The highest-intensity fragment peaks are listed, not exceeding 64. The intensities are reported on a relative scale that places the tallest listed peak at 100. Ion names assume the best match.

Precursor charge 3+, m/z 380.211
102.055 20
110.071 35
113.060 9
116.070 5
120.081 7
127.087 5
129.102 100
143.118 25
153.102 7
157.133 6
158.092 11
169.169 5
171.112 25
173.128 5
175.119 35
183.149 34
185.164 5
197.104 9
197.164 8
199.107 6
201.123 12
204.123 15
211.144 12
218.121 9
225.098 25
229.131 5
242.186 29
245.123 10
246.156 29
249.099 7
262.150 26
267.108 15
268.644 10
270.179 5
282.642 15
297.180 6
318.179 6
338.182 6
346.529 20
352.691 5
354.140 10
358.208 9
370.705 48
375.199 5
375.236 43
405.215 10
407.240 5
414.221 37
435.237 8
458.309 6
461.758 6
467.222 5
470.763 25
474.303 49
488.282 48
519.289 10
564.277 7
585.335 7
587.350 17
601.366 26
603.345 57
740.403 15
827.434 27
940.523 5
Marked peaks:
immonium E: 102.055
immonium H: 110.071
y1-NH3: 158.092
a2: 171.112
int LS-CO: 173.128
y1: 175.119
int PL-CO: 183.149
int SH-CO: 197.104
b2: 199.107
int LS: 201.123
int PL: 211.144
int SH: 225.098
y2-NH3: 245.123
int HE-H2O: 249.099
y2: 262.150
int HE: 267.108
b5++: 268.644
int LSH: 338.182
y9+++: 346.529
int SHE: 354.140
y3-NH3: 358.208
y6++: 370.705
y3: 375.236
y7-H2O++: 405.215
y7++: 414.221
int PLSH: 435.237
y8-H2O++: 461.758
int LSHE: 467.222
y8++: 470.763
y4: 474.303
y9++: 519.289
int PLSHE: 564.277
y5-H2O: 585.335
y5: 603.345
y6: 740.403
y7: 827.434
y8: 940.523
Shortlist:
1. TPLSHEVISR (0.99)
PTMs: none
Chemical formula: C49H83N15O16
Monoisotopic mass: 1137.6142 Da
Matched intensity: 63%
Bond coverage: 9 of 9

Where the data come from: The biological material was derived from Homo sapiens. Conditions of this sample: run type: fraction series; strain: MHCC97H; material: cells; health: hepatocellular carcinoma; method: Q Exactive, data-dependent LC-MS/MS. The data were collected using HCD fragmentation.